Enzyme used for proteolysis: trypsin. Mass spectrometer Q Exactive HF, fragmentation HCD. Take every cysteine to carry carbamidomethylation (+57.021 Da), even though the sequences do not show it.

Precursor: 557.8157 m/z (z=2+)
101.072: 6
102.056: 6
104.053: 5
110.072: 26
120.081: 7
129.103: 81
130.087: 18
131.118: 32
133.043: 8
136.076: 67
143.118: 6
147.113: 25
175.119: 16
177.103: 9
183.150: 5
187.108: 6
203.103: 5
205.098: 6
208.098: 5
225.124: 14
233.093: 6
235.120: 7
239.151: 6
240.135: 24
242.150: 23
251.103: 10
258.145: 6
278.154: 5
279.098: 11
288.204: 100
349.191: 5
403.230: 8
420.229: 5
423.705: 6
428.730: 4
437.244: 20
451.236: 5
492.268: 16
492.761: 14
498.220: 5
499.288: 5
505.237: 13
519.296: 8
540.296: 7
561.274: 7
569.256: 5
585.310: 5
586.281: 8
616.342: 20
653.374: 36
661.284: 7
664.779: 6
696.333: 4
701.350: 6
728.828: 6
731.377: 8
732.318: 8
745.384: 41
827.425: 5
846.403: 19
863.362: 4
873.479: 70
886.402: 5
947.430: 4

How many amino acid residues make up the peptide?
9 residues long.

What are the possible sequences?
{"LQKENVDLR": 0.99}

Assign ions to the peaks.
101.072,imm(Q)
102.056,imm(E)
175.119,y1
225.124,b2-NH3
242.150,b2
288.204,y2
403.230,y3
428.730,y7-NH3^2+
437.244,y7^2+
492.268,y8-H2O^2+
492.761,y8-NH3^2+
499.288,b4
616.342,y5
745.384,y6
827.425,b7
873.479,y7

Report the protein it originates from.
Major antigen-like (LOC116302485, A0A6P8ILG1, Actinia tenebrosa), residues 1268 to 1276.

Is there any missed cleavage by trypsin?
1 missed, following K3.

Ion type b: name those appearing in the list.
b2, b4 and b7.

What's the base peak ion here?
That's y2 at m/z 288.204, in other words the last 2 residues (LR), charge 1+.